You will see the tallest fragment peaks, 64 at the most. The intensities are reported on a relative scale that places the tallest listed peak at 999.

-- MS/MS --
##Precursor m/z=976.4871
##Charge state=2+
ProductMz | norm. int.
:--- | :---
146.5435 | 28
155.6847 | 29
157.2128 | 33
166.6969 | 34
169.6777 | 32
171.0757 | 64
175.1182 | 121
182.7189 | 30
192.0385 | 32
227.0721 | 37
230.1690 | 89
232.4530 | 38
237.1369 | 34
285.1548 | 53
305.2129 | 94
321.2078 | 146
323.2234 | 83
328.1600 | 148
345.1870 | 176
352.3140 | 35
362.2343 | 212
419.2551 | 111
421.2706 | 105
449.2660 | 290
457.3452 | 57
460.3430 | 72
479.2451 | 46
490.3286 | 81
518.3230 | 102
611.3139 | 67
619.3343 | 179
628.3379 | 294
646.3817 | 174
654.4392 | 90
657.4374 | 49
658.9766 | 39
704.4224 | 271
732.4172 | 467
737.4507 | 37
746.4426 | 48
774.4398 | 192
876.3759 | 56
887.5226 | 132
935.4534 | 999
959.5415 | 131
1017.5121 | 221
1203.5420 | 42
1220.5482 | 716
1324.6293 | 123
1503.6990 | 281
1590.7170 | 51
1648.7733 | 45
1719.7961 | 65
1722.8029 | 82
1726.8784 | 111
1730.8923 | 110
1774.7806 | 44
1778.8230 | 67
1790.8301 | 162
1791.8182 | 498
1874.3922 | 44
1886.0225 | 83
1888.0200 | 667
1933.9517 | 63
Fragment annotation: [(171.0757, "internal P[Oxidation]G"), (175.1182, "y1"), (305.2129, "whole tag"), (328.1600, "y3-NH3"), (345.1870, "y3"), (362.2343, "b1"), (421.2706, "a2"), (449.2660, "b2"), (611.3139, "y6-NH3"), (619.3343, "b4"), (628.3379, "y6"), (704.4224, "a5"), (732.4172, "b5"), (935.4534, "y9"), (1017.5121, "b8"), (1220.5482, "y12"), (1324.6293, "b11"), (1503.6990, "y15")]
Call: [TMTpro]-GSP[Oxidation]GIP[Oxidation]GDSGYP[Oxidation]GLP[Oxidation]GR
Conf.: likely
Observed mass: 1950.960 Da

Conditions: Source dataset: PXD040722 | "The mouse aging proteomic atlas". This sample is of Mus musculus origin. The protease here was trypsin. The peptides were measured on Orbitrap Fusion Lumos.